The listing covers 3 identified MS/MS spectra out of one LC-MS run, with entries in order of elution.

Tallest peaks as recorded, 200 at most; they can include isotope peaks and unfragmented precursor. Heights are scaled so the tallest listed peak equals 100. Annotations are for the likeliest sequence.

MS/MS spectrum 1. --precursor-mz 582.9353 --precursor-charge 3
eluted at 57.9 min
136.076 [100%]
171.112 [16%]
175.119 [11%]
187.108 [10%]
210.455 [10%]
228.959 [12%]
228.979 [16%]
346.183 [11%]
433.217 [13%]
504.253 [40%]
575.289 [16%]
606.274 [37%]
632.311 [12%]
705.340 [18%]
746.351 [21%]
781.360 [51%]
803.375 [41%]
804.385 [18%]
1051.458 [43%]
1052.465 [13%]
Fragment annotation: 175.119 y1+, 346.183 y3+, 433.217 y4+, 504.253 y5+, 575.289 y6+, 632.311 y7+, 746.351 y9+, 803.375 y10+, 781.360 b9+, 136.076 imm. Y, 804.385 y10+ iso1
Possible sequences:
- RDGPPSGGGYGGGGAASGNR (fairly confident)
Theoretical neutral mass: 1745.7830 Da | Matched intensity: 66% | Species: Caenorhabditis elegans

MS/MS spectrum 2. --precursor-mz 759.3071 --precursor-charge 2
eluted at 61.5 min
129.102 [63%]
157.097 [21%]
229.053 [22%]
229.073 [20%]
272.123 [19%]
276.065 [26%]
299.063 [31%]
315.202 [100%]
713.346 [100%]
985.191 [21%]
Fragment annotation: 315.202 y3+, 713.346 y7+, 157.097 b2+, 272.123 b3+, 129.102 a2+, 276.065 int. DC(+57.02)
Possible sequences:
- GVDC(+57.02)DEEPEGDPAK (fairly confident)
Theoretical neutral mass: 1516.5988 Da | Matched intensity: 78% | Species: Caenorhabditis elegans

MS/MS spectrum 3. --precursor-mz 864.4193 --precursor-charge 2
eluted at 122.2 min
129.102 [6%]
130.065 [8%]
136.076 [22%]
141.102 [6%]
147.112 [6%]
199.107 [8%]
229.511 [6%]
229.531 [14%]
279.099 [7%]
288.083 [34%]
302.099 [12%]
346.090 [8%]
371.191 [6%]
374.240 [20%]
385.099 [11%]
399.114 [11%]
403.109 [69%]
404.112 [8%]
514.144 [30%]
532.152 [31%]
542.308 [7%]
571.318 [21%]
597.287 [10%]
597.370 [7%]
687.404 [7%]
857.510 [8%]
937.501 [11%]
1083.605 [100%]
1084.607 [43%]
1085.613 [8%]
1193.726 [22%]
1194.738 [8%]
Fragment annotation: 147.112 y1+, 374.240 y3+, 687.404 y6+, 857.510 y8+, 1083.605 y10+, 542.308 y10++, 302.099 b3+, 532.152 b5+, 129.102 y1-H2O+, 399.114 b4-H2O+, 514.144 b5-H2O+, 288.083 int. GDD, 346.090 int. DDD, 371.191 int. GLEA, 403.109 int. GDDD, 597.287 int. PEGLEA, 404.112 int. GDDD iso1, 1084.607 y10+ iso1, 1085.613 y10+ iso2
Possible sequences:
- (+42.01)-SGDDDIPEGLEAINLK (fairly confident)
Theoretical neutral mass: 1726.8261 Da | Matched intensity: 74% | Species: Caenorhabditis elegans

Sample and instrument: In terms of species, the sample is from Caenorhabditis elegans. The study asks how C. elegans encodes a learned salt concentration, and seeks neuronal targets of the kinase PKC-1. Neuron-specific proteins were biotinylated by pan-neuronal TurboID and enriched with streptavidin. Total and phosphopeptide profiles were then compared between pkc-1 loss-of-function mutants and worms expressing gain-of-function pkc-1 pan-neuronally, in triplicate. Experimental condition: material: whole animals, neuronal proteins labelled by TurboID; genotype: pkc-1(nj3) loss of function; pan-neuronal TurboID; time: young adult; extract: streptavidin-enriched proteins, total peptides. Proteolysis was carried out with trypsin. The mass spectrometer used was Q Exactive HF, with HCD as the fragmentation method.